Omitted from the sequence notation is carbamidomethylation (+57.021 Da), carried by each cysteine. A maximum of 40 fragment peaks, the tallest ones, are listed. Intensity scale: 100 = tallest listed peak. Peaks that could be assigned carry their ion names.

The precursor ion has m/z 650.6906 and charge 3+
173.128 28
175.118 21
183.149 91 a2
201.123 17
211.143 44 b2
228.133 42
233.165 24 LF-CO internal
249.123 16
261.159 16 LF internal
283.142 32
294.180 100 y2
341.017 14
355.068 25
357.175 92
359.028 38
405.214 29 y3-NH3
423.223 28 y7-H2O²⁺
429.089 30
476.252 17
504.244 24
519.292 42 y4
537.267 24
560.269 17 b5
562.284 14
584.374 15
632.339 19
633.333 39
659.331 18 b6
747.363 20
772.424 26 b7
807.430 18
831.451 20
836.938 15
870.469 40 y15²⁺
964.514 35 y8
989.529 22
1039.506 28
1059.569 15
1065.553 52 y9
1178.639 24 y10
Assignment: PLFSDVLLTTSEKPQFK, very strong, 99%
Modified residues: none
Theoretical neutral mass: 1949.0510 Da
Backbone bonds with an ion: 8 of 16
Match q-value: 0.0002
Measured neutral mass: 1949.050 Da
Order taken from the database: P1-L2, F3-D5, T10-K13, P14-Q15, F16-K17

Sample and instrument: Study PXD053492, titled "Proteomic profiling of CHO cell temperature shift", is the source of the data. Source species: Cricetulus griseus. Sample conditions: strain: CHO-K1 (monoclonal antibody producing); material: cells; medium: SFM-II; treatment: temperature shift to 31 °C. Peptides were generated by digestion with trypsin. Tandem mass spectra were obtained on Orbitrap Eclipse by means of HCD fragmentation.